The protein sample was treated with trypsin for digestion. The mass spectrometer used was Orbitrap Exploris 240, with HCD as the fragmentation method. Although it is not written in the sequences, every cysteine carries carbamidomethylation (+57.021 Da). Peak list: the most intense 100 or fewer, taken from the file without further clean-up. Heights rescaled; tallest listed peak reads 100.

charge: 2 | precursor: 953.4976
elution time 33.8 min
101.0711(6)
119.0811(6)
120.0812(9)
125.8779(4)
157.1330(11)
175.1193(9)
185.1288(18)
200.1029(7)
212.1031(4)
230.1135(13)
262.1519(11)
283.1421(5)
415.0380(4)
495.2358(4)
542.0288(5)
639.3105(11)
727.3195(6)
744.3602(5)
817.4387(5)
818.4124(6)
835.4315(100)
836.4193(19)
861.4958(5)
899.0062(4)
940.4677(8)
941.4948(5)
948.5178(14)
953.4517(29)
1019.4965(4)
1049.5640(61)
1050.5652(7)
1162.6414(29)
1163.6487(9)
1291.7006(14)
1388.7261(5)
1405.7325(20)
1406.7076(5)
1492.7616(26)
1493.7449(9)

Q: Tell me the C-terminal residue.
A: Arginine [R].

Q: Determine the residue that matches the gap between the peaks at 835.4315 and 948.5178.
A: The residue mass of leucine or isoleucine (L/I) is 113.0841, which matches the gap of 113.0863.

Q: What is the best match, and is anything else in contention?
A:
1. LATQSNEITIPVTFESR (99%)

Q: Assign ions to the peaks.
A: 101.0711: Imm-Q | 120.0812: Imm-F | 157.1330: a_2+ | 175.1193: y_1+ | 185.1288: b_2+ | 212.1031: TQ-H2O internal | 230.1135: TQ internal | 262.1519: y_2+ | 639.3105: y_5+ | 727.3195: b_7-NH3+ | 744.3602: b_7+ | 818.4124: y_7-NH3+ | 835.4315: y_7+ | 940.4677: b_9-H2O+ | 948.5178: y_8+ | 1049.5640: y_9+ | 1050.5652: y_9+ iso1 | 1162.6414: y_10+ | 1163.6487: y_10+ iso1 | 1291.7006: y_11+ | 1405.7325: y_12+ | 1492.7616: y_13+

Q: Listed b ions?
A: b2 and b7.

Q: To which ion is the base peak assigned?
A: That peak, m/z 835.4315, is y_7+: the last 7 residues (PVTFESR), charge 1+.

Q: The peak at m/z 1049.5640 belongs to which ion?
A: m/z 1049.5640: y_9+, the last 9 residues (TIPVTFESR), charge 1+.

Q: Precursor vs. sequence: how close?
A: The deviation from the calculated m/z of 953.4995 is -1.9 ppm.